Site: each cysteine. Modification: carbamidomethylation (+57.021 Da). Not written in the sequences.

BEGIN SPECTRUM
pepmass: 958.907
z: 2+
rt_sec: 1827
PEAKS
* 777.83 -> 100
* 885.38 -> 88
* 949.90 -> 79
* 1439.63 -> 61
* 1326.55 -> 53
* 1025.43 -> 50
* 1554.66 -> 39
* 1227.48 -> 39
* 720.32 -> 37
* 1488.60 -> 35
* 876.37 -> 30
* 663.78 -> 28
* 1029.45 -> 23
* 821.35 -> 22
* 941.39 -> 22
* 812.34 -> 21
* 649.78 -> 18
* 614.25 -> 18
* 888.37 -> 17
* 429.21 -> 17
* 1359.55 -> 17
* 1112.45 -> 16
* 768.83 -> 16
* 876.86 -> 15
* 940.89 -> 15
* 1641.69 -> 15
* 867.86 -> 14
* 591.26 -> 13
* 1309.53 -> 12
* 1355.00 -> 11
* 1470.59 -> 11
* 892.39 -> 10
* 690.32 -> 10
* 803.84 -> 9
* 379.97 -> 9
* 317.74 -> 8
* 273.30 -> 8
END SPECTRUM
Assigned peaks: y5 = 591.26; y6 +V = 690.32; y8 +SD = 892.39; y9 +H = 1029.45; y12 +SNE = 1359.55; y13 +E = 1488.60; b4 = 429.21; b8 = 888.37; b9 +H = 1025.43; b10 +S = 1112.45; b11 +D = 1227.48; b11^2 = 614.25; b12 +V = 1326.55; b12^2 = 663.78; b13 +I = 1439.63; b13^2 = 720.32; b14 +D = 1554.66; b14^2 = 777.83; b15 +S = 1641.69; b15^2 = 821.35; b16^2 +Q = 885.38; y13-H2O = 1470.59; b12-NH3 = 1309.53; b14-H2O^2 = 768.83; b15-H2O^2 = 812.34; b16-H2O^2 = 876.37; b16-NH3^2 = 876.86; precursor-H2O^2 = 949.90
Candidate peptides: {"KANDESNEHSDVIDSQE": 0.99}
Modifications: none
Molecular formula: C75H117N23O36
Intensity explained: 89%
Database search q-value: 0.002
Protein match: Osteopontin (SPP1, P10451)
Taxon: Homo sapiens
Observed mass: 1915.799 Da

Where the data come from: Origin (species): Homo sapiens. Sample details: material: recombinant osteopontin in vitro digest; treatment: ADAMTS8 digestion. The proteins underwent trypsin digestion. MS instrument: Orbitrap Fusion Lumos | fragmentation: CID.